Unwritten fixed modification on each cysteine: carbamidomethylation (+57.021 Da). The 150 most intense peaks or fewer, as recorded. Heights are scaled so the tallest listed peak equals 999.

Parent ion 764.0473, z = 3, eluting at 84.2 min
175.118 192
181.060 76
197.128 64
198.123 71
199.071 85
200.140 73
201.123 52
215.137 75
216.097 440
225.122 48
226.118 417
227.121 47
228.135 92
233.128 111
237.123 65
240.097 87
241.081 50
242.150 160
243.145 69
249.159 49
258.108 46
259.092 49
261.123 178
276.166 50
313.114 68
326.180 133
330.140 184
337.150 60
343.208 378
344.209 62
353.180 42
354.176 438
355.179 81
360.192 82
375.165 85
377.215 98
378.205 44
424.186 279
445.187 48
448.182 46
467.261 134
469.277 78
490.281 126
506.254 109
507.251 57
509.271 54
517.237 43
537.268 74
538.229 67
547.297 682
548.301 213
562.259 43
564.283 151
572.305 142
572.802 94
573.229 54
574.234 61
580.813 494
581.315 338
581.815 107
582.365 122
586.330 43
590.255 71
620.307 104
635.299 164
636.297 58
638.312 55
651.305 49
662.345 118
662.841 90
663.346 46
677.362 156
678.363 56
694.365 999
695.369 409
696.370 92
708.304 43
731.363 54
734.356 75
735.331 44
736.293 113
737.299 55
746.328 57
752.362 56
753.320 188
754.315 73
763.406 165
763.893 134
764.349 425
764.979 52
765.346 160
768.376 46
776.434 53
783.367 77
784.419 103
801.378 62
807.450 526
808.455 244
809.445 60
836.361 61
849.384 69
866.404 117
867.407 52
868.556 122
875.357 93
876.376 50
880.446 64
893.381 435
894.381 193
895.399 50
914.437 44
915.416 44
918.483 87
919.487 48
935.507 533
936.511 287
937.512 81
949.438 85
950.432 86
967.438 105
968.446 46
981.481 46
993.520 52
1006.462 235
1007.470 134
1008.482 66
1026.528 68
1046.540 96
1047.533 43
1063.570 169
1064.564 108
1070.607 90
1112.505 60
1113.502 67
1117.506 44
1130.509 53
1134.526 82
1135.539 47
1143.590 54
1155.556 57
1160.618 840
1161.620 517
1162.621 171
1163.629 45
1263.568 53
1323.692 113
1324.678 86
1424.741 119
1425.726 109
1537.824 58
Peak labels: y1 175.118, y3 343.208, y4 490.281, y5 547.297, y6 694.365, y7 807.450, y8 935.507, y9 1063.570, y10 1160.618, y10 2+ 580.813, y11 1323.692, y11 2+ 662.345, y12 1424.741, y13 1537.824, b2 216.097, b3 330.140, b5 590.255, b6 753.320, b7 866.404, b9 1130.509, y3-NH3 326.180, y8-NH3 918.483, y9-NH3 1046.540, y10-NH3 1143.590, y10-NH3 2+ 572.305, b2-NH3 199.071, b3-NH3 313.114, b5-NH3 573.229, b6-NH3 736.293, b7-NH3 849.384, b8-H2O 949.438, b8-NH3 950.432, b9-H2O 1112.505, a5 562.259, internal-IT-H2O 197.128, internal-PQ-CO 198.123, internal-IT 215.137, internal-PQ 226.118, internal-PY-CO 233.128, internal-QL 242.150, internal-PY 261.123, internal-PQQ 354.176, internal-NPY 375.165, internal-PYY 424.186, internal-PQQL 467.261, internal-YPQQ 517.237, internal-PYYI 537.268, internal-NPYY 538.229, internal-PYYITY 801.378, internal-PQ M+1 227.121, y3 M+1 344.209, internal-PQQ M+1 355.179, y5 M+1 548.301, y10-NH3 2+ M+1 572.802, y10 2+ M+1 581.315, y10 2+ M+2 581.815, y11 2+ M+1 662.841, y11 2+ M+2 663.346, y6 M+1 695.369, y6 M+2 696.370, b6-NH3 M+1 737.299, y7 M+1 808.455, b7 M+1 867.407, y8-NH3 M+1 919.487, y8 M+1 936.511, y8 M+2 937.512, y9 M+1 1064.564, b9-H2O M+1 1113.502, y10 M+1 1161.620, y10 M+2 1162.621, y10 M+3 1163.629
Interpretation: SQNPYYITYPQQLFGFPAR
Certainty: confident
Also possible: none
Formula: C109H152N26O29; Theoretical neutral mass: 2289.1219 Da; Mass error: -0.8 ppm; Matched intensity: 66%; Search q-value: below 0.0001

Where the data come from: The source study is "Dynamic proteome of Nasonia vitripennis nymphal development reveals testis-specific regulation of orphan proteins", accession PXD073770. In terms of species, the sample is from Nasonia vitripennis. Enzyme: trypsin. Instrument = Q Exactive HF.